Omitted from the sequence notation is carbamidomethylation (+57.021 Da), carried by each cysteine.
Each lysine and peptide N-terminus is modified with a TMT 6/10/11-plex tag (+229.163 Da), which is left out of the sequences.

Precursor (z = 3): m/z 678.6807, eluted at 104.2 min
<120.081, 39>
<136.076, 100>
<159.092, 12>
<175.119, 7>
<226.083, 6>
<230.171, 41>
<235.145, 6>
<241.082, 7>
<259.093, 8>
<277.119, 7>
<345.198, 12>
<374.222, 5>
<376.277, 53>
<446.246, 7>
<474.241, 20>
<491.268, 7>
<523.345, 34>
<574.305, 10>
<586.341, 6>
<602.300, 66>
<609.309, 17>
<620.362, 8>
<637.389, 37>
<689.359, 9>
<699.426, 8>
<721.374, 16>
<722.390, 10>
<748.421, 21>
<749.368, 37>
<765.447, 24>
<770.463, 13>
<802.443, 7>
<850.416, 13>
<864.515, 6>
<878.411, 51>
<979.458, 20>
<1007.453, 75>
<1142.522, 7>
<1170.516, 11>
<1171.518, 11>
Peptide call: DEQFEEYVQNFK
Probability: 99%
Formula: C87[13C]8H138N18[15N]2O29
Calculated mass: 2033.0148 Da
Precursor error: +2.7 ppm
Share of listed intensity explained: 87%
Cleavages seen: 11 of 11
Protein match: Amphiphysin (Amph, Q7TQF7)
Species: Mus musculus
Precursor neutral mass: 2033.020 Da
Stretches of unproven order: none
Peaks accounted for:
| m/z | ion |
|---|---|
| 136.076 | immonium Y |
| 1007.453 | b_6 |
| 602.300 | b_3 |
| 376.277 | y_1 |
| 878.411 | b_5 |
| 230.171 | whole tag |
| 120.081 | immonium F |
| 749.368 | b_4 |
| 637.389 | y_3 |
| 523.345 | y_2 |
| 765.447 | y_4 |
| 748.421 | y_4-NH3 |
| 979.458 | a_6 |
| 474.241 | b_2 |
| 721.374 | a_4 |
| 850.416 | a_5 |
| 345.198 | b_1 |
| 1171.518 | b_7 13C |
| 1170.516 | b_7 |
| 574.305 | a_3 |
| 259.093 | int(EE) |
| 620.362 | y_3-NH3 |
| 1142.522 | a_7 |
| 277.119 | int(FE) |
| 446.246 | a_2 |
| 241.082 | int(EE-H2O) |
| 864.515 | y_5 |

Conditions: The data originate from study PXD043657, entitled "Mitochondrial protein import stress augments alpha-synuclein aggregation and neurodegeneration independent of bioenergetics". The sample was taken from Mus musculus. Experimental condition: material: spinal cord, Triton X-100 insoluble fraction; extract: 0.5% Triton X-100 insoluble fraction. Proteins were cut into peptides with trypsin. Measured on Orbitrap Fusion Lumos.